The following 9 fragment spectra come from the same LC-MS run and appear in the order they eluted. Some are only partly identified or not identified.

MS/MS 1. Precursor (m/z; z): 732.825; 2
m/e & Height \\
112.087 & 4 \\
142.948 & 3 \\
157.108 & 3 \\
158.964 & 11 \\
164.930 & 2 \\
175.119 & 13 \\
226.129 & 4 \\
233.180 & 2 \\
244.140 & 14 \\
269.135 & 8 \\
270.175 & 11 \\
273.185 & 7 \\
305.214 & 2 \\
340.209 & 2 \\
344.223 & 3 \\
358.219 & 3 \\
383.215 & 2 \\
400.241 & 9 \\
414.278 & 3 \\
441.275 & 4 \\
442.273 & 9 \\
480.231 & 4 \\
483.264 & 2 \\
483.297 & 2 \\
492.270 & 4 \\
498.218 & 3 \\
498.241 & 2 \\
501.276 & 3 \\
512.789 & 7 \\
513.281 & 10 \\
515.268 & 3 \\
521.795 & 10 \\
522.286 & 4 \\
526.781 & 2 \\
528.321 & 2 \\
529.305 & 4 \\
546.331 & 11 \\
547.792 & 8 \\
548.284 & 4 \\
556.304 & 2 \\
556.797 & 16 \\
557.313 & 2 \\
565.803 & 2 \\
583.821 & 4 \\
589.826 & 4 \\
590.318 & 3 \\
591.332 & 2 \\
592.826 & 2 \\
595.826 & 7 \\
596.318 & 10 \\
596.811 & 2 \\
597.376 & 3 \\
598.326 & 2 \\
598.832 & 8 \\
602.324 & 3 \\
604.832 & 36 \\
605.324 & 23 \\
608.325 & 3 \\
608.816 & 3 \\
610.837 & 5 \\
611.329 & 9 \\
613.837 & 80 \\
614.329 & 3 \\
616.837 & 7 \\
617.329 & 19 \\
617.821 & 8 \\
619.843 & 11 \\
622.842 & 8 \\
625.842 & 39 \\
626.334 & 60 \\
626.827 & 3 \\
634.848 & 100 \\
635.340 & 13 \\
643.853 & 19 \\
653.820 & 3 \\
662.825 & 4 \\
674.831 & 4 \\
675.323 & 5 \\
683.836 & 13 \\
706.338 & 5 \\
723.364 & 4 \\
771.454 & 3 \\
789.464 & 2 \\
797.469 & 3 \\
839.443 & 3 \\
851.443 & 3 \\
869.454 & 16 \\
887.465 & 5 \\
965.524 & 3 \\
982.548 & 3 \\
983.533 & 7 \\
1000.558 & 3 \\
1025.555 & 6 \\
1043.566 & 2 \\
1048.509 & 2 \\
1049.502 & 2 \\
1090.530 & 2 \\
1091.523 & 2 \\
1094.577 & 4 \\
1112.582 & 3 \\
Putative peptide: (+304.21)-HSS(+79.97)RDRS(+79.97)R - moderate, 80%; or (+304.21)-HS(+79.97)SRDRS(+79.97)R - very low, 10%
Positional isomers that this scan does not fully resolve.
Precursor neutral mass: 1463.635 Da
Fragment annotation under the best match:
* 112.087 = imm R-NH3
* 157.108 = y1-H2O
* 175.119 = y1
* 244.140 = y2-H3PO4
* 305.214 = tag ion
* 400.241 = y3-H3PO4
* 414.278 = a1
* 442.273 = b1
* 498.218 = y3
* 513.281 = b6-H3PO4^2
* 515.268 = y4-H3PO4
* 529.305 = b2
* 598.326 = b3-H3PO4
* 683.836 = precursor-H3PO4^2
* 869.454 = b5-H3PO4
* 1025.555 = b6-H3PO4

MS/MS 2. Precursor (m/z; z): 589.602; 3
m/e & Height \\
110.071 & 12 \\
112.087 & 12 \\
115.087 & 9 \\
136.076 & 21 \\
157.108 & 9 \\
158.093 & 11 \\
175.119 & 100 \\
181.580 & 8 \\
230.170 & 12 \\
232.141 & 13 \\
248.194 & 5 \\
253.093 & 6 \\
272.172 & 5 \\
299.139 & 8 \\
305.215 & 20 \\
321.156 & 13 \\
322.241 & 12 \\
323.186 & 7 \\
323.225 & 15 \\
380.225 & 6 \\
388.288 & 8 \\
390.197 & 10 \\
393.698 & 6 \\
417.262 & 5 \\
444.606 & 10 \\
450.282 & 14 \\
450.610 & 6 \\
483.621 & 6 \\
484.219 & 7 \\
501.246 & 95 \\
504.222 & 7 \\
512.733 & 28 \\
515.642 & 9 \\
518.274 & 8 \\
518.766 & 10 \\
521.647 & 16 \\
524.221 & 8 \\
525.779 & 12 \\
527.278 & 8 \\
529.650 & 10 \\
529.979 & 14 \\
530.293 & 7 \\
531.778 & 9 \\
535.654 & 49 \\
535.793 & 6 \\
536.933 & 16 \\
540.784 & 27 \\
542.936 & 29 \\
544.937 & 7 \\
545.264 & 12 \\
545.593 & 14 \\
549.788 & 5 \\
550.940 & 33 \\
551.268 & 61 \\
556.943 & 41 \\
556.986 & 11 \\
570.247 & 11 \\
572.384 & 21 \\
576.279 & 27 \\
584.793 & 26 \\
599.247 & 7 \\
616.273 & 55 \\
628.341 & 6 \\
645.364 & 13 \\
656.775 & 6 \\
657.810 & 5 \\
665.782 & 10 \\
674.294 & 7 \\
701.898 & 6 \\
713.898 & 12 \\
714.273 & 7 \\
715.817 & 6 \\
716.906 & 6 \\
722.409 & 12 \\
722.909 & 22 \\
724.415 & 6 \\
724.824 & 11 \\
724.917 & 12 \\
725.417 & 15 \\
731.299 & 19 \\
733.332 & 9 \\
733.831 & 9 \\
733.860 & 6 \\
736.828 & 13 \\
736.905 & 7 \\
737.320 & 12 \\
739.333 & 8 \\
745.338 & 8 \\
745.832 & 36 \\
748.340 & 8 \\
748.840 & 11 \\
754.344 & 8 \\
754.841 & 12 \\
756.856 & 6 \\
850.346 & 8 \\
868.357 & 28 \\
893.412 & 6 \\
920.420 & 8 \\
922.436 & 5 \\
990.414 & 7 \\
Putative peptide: (+304.21)-S(+79.97)RDRHDDYYR - very high, 99%
Chemical formula: C65[13C]7H109N22[15N]2O26P
Theoretical neutral mass: 1765.7858 Da
Explained intensity: 39%
Precursor neutral mass: 1765.784 Da
Fragment annotation:
* 110.071 = imm H
* 112.087 = imm R-NH3
* 136.076 = imm Y
* 157.108 = y1-H2O
* 158.093 = y1-NH3
* 175.119 = y1
* 305.215 = tag ion
* 321.156 = y2-NH3
* 323.186 = b3-H3PO4^2
* 484.219 = y3-NH3
* 501.246 = y3
* 504.222 = y7-NH3^2
* 512.733 = y7^2
* 524.221 = int. DRHD
* 527.278 = b6-H3PO4^2
* 556.943 = precursor-H3PO4^3
* 570.247 = y8^2
* 584.793 = b7-H3PO4^2
* 599.247 = y4-NH3
* 616.273 = y4
* 645.364 = b3-H3PO4
* 714.273 = y5-NH3
* 731.299 = y5
* 850.346 = y6-H2O
* 868.357 = y6

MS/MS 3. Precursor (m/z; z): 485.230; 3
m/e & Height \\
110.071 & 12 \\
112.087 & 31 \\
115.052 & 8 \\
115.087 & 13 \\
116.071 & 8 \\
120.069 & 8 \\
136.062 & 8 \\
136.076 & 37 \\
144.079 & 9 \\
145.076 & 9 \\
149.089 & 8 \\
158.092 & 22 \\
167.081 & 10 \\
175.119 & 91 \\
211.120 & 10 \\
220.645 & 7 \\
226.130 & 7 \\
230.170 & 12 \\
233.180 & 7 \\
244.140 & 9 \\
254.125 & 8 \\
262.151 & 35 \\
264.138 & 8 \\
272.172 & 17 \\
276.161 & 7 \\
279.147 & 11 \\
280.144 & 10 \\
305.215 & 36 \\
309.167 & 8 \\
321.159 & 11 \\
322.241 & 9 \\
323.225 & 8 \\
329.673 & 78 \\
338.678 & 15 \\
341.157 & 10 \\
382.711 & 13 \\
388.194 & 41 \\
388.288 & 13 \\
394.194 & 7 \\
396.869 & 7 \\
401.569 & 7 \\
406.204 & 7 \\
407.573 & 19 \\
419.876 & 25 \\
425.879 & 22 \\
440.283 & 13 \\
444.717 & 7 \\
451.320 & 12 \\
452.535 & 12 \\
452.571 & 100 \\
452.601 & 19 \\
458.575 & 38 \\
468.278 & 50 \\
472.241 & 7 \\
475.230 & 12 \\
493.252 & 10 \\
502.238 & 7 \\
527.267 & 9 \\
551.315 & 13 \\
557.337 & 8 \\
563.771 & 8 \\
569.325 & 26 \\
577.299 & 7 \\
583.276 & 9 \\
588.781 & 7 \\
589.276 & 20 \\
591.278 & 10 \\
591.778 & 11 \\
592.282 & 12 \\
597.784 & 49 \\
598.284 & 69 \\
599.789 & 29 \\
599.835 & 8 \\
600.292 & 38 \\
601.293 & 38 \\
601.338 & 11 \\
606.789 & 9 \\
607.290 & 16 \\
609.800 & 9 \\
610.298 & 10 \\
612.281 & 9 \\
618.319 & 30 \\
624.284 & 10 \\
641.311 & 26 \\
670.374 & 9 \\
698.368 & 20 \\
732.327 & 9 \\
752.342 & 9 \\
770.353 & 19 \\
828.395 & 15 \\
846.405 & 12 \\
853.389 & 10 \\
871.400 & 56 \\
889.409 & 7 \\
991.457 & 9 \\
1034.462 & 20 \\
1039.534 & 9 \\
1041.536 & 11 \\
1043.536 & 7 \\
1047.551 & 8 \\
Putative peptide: (+304.21)-YTENRGS(+79.97)SR - moderate, 80%; or (+304.21)-YTENRGSS(+79.97)R - very low, 15%
Positional isomers that this scan does not fully resolve.
Precursor neutral mass: 1452.668 Da
Fragment annotation under the best match:
* 112.087 = imm R-NH3
* 136.076 = imm Y
* 158.092 = y1-NH3
* 175.119 = y1
* 244.140 = y2-H2O
* 262.151 = y2
* 305.215 = tag ion
* 329.673 = y6-H3PO4^2
* 388.194 = y4-H3PO4
* 394.194 = y7-H3PO4^2
* 440.283 = a1
* 444.717 = y8-H3PO4^2
* 452.571 = precursor-H3PO4^3
* 468.278 = b1
* 551.315 = b2-H2O
* 569.325 = b2
* 670.374 = a3
* 698.368 = b3

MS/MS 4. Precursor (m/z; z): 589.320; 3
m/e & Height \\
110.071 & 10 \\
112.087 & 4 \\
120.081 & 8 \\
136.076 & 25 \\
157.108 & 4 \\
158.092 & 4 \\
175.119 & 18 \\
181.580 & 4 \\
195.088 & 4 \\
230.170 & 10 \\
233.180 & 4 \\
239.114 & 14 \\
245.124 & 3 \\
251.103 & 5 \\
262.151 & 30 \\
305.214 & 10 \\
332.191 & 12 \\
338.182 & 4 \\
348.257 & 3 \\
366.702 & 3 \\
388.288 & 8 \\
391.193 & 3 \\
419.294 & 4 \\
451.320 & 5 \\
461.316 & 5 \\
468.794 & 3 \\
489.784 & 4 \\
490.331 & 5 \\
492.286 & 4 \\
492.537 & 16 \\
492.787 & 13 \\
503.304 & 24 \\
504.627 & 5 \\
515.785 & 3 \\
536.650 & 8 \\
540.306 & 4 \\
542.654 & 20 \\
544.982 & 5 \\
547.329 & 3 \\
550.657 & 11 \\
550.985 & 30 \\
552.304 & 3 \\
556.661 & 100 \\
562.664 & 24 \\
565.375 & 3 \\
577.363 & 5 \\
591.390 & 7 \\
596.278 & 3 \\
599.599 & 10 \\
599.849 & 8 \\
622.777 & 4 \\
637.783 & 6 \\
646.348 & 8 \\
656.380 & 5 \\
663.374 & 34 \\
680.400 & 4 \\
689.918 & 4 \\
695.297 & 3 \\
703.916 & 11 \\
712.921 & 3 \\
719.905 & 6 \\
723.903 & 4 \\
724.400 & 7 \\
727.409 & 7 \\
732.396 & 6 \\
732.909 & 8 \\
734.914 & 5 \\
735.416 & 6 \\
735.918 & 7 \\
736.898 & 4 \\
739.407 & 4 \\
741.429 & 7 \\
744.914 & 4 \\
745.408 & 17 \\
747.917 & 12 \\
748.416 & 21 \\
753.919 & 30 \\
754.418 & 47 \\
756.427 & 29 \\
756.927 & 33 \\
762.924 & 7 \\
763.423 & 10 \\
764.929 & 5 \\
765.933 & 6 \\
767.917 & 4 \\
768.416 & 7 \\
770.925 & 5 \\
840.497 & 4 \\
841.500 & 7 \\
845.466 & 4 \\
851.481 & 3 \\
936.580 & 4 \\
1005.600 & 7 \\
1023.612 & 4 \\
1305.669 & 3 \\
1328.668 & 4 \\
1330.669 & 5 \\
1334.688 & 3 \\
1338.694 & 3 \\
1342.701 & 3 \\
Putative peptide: (+304.21)-RSDS(+79.97)LK(+304.21)ESR - very high, 99%
Chemical formula: C58[13C]14H127N18[15N]4O26P
Theoretical neutral mass: 1764.9381 Da
Explained intensity: 30%
Precursor neutral mass: 1764.938 Da
Fragment annotation:
* 112.087 = imm R-NH3
* 157.108 = y1-H2O
* 158.092 = y1-NH3
* 175.119 = y1
* 245.124 = y2-NH3
* 262.151 = y2
* 305.214 = tag ion
* 332.191 = b3^2
* 366.702 = b4-H3PO4^2
* 391.193 = y3
* 461.316 = b1
* 468.794 = y5^2
* 503.304 = y6-H3PO4^2
* 556.661 = precursor-H3PO4^3
* 646.348 = b3-NH3
* 663.374 = b3
* 703.916 = b7-H3PO4^2
* 732.396 = b4-H3PO4
* 936.580 = y5
* 1005.600 = y6-H3PO4

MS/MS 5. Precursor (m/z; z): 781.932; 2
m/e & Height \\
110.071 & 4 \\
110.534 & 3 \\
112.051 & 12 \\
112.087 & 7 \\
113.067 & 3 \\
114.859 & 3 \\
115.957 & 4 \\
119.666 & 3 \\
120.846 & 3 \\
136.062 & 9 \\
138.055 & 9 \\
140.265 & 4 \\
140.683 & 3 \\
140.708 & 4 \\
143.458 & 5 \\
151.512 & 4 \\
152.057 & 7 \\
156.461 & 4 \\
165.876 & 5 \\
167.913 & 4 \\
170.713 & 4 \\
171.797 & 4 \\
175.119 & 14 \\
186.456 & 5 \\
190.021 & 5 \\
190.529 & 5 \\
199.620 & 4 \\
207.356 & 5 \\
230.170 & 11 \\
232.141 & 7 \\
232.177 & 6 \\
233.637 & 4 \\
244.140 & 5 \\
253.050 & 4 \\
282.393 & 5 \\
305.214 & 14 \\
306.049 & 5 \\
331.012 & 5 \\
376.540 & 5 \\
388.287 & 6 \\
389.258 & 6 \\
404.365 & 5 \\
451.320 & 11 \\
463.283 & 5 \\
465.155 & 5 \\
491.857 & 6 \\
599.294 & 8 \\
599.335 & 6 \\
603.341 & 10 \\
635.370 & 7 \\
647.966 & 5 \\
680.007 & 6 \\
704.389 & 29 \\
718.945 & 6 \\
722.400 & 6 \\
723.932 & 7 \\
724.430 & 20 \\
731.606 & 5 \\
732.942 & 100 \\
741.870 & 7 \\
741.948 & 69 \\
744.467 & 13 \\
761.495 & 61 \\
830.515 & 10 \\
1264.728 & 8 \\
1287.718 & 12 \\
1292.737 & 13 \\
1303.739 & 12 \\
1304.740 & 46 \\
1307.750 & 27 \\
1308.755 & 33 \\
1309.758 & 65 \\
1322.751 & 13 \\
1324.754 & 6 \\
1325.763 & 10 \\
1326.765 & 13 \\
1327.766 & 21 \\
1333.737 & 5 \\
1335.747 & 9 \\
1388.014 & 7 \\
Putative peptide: (+304.21)-GTTAS(+79.97)PK(+304.21)GR - very high, 99%
Chemical formula: C51[13C]14H114N15[15N]4O22P
Theoretical neutral mass: 1561.8475 Da
Explained intensity: 29%
Precursor neutral mass: 1561.849 Da
Fragment annotation:
* 112.087 = imm R-NH3
* 175.119 = y1
* 232.141 = y2
* 305.214 = tag ion
* 463.283 = b2
* 635.370 = b4
* 704.389 = b5-H3PO4
* 732.942 = precursor-H3PO4^2
* 744.467 = y4-NH3
* 761.495 = y4
* 830.515 = y5-H3PO4

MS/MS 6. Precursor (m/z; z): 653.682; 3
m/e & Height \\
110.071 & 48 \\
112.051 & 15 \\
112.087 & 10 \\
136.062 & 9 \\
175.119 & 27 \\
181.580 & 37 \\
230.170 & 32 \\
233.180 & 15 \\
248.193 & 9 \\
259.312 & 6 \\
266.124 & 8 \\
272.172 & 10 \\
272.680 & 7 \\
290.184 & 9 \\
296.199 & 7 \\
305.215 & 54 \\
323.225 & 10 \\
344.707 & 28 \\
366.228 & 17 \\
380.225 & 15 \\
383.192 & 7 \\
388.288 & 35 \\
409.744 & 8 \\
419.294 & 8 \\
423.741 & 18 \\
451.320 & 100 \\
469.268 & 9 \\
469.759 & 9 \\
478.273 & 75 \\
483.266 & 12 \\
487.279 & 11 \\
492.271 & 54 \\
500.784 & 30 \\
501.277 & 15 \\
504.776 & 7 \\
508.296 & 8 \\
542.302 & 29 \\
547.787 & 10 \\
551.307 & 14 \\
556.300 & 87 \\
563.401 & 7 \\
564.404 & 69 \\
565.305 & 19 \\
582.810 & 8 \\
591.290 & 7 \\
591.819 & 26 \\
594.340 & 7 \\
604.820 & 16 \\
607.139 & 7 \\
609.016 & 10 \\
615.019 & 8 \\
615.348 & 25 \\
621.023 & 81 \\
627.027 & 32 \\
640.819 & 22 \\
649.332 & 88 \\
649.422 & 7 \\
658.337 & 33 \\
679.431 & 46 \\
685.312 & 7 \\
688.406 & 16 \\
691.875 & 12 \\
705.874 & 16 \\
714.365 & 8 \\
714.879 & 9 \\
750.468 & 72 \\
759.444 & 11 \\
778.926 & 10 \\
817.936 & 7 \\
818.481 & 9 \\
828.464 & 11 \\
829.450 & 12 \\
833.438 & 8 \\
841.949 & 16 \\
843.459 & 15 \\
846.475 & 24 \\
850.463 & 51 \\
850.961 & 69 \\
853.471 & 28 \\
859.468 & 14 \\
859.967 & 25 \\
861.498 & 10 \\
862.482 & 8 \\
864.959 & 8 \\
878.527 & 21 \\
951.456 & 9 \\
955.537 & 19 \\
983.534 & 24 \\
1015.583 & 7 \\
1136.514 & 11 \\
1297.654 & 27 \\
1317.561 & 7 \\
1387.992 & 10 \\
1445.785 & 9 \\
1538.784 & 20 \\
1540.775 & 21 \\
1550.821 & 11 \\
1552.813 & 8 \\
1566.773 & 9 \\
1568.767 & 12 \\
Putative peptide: (+304.21)-RSAS(+79.97)ASHQADIK(+304.21) - low, 60%; or (+304.21)-RS(+79.97)ASASHQADIK(+304.21) - very low, 35%
Positional isomers that this scan does not fully resolve.
Precursor neutral mass: 1958.024 Da
Fragment annotation under the best match:
* 110.071 = imm H
* 112.087 = imm R-NH3
* 266.124 = int. HQ
* 305.215 = tag ion
* 344.707 = b4-H3PO4^2
* 380.225 = b5-H3PO4^2
* 423.741 = b6-H3PO4^2
* 451.320 = y1
* 492.271 = b7-H3PO4^2
* 508.296 = y6^2
* 556.300 = b8-H3PO4^2
* 564.404 = y2
* 591.819 = b9-H3PO4^2
* 621.023 = precursor-H3PO4^3
* 649.332 = b10-H3PO4^2
* 679.431 = y3
* 688.406 = b4-H3PO4
* 705.874 = b11-H3PO4^2
* 750.468 = y4
* 759.444 = b5-H3PO4
* 846.475 = b6-H3PO4
* 861.498 = y5-NH3
* 878.527 = y5
* 983.534 = b7-H3PO4
* 1015.583 = y6
* 1297.654 = b10-H3PO4

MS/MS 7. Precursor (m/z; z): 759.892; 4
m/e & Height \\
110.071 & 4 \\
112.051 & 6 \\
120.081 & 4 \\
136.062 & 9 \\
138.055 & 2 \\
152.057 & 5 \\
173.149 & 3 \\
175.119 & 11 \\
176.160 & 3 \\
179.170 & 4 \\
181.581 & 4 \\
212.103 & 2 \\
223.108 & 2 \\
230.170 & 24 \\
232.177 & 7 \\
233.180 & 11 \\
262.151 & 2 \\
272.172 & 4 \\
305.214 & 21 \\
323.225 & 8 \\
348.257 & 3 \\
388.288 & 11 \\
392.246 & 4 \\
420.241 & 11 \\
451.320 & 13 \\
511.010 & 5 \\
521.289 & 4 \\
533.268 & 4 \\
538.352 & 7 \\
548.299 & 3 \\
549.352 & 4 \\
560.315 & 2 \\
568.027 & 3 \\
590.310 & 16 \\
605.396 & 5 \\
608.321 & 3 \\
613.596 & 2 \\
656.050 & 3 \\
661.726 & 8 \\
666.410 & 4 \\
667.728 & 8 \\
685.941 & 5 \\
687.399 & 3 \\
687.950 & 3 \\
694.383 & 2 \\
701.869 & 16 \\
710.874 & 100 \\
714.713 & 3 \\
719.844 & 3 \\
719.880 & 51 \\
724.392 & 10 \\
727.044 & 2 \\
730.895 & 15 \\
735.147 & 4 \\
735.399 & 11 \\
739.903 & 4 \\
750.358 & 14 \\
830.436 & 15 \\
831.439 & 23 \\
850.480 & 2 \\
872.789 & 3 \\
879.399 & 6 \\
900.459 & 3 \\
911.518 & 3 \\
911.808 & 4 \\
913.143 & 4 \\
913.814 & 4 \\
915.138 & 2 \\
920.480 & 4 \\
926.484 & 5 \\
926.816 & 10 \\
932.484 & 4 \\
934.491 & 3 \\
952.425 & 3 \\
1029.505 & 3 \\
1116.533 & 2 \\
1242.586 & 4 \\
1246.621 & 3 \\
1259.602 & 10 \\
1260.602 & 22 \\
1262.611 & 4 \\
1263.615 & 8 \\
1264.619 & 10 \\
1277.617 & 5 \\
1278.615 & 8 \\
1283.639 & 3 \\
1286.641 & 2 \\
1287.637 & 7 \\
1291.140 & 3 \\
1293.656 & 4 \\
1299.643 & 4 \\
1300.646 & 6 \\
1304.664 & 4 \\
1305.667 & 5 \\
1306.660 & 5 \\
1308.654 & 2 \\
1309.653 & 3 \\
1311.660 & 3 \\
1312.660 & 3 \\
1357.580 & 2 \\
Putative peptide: (+304.21)-DQSDETS(+79.97)EDDK(+304.21)K(+304.21)QSK(+304.21) - low, 60%; or (+304.21)-DQSDET(+79.97)SEDDK(+304.21)K(+304.21)QSK(+304.21) - very low, 30%
Positional isomers that this scan does not fully resolve.
Precursor neutral mass: 3035.539 Da
Fragment annotation under the best match:
* 305.214 = tag ion
* 392.246 = a1
* 420.241 = b1
* 451.320 = y1
* 511.010 = y5^3
* 538.352 = y2
* 548.299 = b2
* 549.352 = y6^3
* 666.410 = y3
* 735.399 = precursor-H3PO4^4
* 750.358 = b4
* 879.399 = b5
* 1300.646 = y14-NH3^2

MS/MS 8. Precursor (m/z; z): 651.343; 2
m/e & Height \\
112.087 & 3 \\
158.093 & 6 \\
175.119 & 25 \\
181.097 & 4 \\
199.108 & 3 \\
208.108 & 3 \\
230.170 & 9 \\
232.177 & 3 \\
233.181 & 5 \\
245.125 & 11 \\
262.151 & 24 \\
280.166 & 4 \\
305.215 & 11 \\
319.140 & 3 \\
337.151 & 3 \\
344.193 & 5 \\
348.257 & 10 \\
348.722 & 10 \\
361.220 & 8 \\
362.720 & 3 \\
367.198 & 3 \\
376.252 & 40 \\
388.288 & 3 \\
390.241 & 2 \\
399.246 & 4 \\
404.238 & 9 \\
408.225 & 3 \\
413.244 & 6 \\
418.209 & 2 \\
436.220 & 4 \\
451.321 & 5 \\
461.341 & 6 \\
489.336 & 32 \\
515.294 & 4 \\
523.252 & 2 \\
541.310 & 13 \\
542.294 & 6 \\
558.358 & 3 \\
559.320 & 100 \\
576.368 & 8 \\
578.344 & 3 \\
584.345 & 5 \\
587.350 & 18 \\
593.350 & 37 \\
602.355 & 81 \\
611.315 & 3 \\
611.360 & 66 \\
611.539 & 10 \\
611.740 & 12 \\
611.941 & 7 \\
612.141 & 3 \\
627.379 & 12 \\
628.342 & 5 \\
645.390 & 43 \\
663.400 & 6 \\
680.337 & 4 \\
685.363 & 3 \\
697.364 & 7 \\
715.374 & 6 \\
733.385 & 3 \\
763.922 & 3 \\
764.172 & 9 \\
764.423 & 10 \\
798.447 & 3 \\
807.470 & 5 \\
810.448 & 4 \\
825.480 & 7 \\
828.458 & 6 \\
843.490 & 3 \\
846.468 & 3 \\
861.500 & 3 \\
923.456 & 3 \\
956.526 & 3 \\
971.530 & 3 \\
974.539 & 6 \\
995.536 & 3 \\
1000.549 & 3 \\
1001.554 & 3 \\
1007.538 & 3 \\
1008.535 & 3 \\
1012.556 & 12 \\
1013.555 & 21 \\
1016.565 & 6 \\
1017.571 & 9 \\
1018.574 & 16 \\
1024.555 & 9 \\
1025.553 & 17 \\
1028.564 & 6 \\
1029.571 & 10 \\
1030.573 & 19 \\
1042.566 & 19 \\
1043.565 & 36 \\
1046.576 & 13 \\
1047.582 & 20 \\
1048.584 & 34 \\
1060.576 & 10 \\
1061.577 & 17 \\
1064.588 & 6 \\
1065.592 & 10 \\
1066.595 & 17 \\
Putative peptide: (+304.21)-AISS(+79.97)PTVSR - very high, 99%
Chemical formula: C46[13C]7H94N13[15N]2O20P
Theoretical neutral mass: 1300.6713 Da
Explained intensity: 41%
Precursor neutral mass: 1300.671 Da
Fragment annotation:
* 112.087 = imm R-NH3
* 158.093 = y1-NH3
* 175.119 = y1
* 181.097 = int. PT-H2O
* 199.108 = int. PT
* 245.125 = y2-NH3
* 262.151 = y2
* 280.166 = y5^2
* 305.215 = tag ion
* 344.193 = y3-NH3
* 348.257 = a1
* 361.220 = y3
* 376.252 = b1
* 461.341 = a2
* 489.336 = b2
* 541.310 = y5-H2O
* 542.294 = y5-NH3
* 558.358 = b3-H2O
* 559.320 = y5
* 576.368 = b3
* 602.355 = precursor-H3PO4^2
* 628.342 = y6-H3PO4
* 645.390 = b4-H3PO4
* 715.374 = y7-H3PO4
* 828.458 = y8-H3PO4
* 843.490 = b6-H3PO4
* 923.456 = b6-H2O

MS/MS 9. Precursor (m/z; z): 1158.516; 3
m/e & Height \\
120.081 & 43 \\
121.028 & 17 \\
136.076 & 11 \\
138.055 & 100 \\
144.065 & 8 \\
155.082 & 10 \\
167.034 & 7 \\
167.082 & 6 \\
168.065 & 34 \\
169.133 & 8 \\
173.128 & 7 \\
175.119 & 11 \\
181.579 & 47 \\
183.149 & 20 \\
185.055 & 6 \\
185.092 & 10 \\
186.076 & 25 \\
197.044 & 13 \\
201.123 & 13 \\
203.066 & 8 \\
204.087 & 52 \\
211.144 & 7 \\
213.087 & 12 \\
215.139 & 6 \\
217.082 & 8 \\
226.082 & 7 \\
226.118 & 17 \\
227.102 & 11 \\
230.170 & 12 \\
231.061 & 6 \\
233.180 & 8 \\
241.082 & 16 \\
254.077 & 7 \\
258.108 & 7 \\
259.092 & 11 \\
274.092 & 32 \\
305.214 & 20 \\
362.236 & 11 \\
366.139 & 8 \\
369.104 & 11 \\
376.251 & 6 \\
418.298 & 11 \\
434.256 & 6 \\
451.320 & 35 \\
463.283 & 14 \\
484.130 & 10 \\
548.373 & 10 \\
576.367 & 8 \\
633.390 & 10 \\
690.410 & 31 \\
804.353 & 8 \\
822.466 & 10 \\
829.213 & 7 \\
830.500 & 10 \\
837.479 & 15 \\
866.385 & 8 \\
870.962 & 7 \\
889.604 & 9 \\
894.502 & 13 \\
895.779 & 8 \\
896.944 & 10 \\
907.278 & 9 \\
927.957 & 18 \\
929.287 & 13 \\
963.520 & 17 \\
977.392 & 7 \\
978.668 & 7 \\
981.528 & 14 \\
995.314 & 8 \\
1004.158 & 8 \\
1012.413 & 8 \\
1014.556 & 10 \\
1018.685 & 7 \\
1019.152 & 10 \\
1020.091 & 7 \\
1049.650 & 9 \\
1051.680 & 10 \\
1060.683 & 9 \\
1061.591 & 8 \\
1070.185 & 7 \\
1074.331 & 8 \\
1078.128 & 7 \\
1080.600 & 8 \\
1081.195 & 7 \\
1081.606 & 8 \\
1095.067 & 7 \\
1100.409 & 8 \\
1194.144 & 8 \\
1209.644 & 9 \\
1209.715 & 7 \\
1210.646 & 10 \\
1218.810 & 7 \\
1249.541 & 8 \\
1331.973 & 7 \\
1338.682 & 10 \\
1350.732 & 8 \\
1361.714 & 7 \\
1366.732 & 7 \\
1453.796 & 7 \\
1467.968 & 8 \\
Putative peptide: (+304.21)-GTLGGFGSVEEGPLSTGSSFILS(+79.97)SDDDDDDI - very low, 20%; or (+304.21)-GTLGGFGSVEEGPLSTGSSFILSS(+79.97)DDDDDDI - very low, 15%; or (+304.21)-GTLGGFGSVEEGPLSTGSS(+79.97)FILSSDDDDDDI - very low, 15%; or (+304.21)-GTLGGFGSVEEGPLSTGS(+79.97)SFILSSDDDDDDI - very low, 15%; or something else - very low, 35%
Positional isomers that this scan does not fully resolve.
Precursor neutral mass: 3472.526 Da
Fragment annotation under the best match:
* 120.081 = imm F
* 305.214 = tag ion
* 362.236 = b1
* 463.283 = b2
* 548.373 = a3
* 576.367 = b3
* 633.390 = b4
* 690.410 = b5
* 837.479 = b6
* 894.502 = b7
* 963.520 = b8-H2O
* 981.528 = b8
* 1080.600 = b9
* 1081.606 = b9 13C
* 1209.644 = b10
* 1210.646 = b10 13C
* 1338.682 = b11

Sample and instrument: The biological source of the sample is Homo sapiens. Sample conditions: material: cortical organoids. Protein cleavage by trypsin. Instrument used: Orbitrap Fusion Lumos. Fragmentation used: HCD.